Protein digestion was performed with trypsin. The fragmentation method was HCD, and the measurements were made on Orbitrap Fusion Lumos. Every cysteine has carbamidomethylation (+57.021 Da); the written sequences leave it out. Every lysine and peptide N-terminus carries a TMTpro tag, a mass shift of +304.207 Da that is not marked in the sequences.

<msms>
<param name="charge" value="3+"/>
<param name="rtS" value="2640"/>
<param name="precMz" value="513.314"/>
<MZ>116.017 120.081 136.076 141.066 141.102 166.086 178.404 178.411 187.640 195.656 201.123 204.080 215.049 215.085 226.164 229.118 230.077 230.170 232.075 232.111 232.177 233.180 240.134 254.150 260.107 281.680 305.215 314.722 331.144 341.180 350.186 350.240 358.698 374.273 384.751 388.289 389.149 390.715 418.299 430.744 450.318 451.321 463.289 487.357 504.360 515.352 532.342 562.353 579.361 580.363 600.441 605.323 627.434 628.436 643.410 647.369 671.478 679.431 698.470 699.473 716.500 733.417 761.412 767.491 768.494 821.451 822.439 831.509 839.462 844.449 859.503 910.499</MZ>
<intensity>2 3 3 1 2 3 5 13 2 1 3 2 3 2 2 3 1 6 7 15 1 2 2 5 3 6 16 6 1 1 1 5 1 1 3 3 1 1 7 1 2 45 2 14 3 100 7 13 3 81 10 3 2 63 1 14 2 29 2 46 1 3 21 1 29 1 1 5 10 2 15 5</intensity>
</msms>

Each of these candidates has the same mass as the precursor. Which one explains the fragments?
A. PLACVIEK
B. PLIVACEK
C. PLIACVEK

C
Matched b and y ions: 4 for A, 6 for B and 10 for C.

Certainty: confident
What each peak is: 201.123 [int(VE-CO)], 204.080 [int(AC-CO)], 226.164 [y1 2+], 229.118 [int(VE)], 232.075 [int(AC)], 232.111 [int(CV-CO)], 260.107 [int(CV)], 281.680 [y2-H2O 2+], 305.215 [whole tag], 331.144 [int(ACV)], 374.273 [a1], 389.149 [int(CVE)], 451.321 [y1], 487.357 [a2], 515.352 [b2], 562.353 [y2-H2O], 580.363 [y2], 600.441 [a3], 628.436 [b3], 671.478 [a4], 679.431 [y3], 699.473 [b4], 821.451 [y4-H2O], 822.439 [y4-NH3], 831.509 [a5], 839.462 [y4], 859.503 [b5], 910.499 [y5]